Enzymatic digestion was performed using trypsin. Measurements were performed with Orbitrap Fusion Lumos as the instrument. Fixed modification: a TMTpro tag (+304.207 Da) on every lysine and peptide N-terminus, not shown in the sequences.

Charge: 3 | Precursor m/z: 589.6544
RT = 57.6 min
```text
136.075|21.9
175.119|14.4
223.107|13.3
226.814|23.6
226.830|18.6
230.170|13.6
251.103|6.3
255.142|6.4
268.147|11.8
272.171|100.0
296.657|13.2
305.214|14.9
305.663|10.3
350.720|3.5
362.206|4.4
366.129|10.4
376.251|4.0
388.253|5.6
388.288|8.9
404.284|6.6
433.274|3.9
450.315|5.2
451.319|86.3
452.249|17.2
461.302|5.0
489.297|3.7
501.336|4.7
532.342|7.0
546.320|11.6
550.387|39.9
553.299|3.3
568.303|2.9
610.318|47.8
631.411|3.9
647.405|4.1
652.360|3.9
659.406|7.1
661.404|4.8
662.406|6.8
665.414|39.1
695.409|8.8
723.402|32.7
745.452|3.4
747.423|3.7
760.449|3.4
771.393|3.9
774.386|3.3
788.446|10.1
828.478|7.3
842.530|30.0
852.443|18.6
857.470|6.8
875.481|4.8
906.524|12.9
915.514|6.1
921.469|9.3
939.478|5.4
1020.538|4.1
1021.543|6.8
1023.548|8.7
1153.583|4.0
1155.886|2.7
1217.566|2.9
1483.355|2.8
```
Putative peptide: M[Oxidation]TGLESYDVK - confident
Monoisotopic mass: 1765.9417 Da | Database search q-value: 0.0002 | Order not fixed by the main ion series: none
Marked peaks: 451.319 y1 +K, 550.387 y2 +V, 665.414 y3 +D, 828.478 y4 +Y, 915.514 y5 +S, 452.249 b1 +M[Oxidation], 553.299 b2 +T, 610.318 b3 +G, 723.402 b4 +L, 852.443 b5 +E, 939.478 b6 +S, 1217.566 b8 +YD, 647.405 y3-18, 489.297 b2-64, 546.320 b3-64, 659.406 b4-64, 788.446 b5-64, 875.481 b6-64, 921.469 b6-18, 695.409 a4, 223.107 SY-28 internal, 251.103 SY internal, 366.129 SYD internal, 136.075 imm(Y), 305.214 whole tag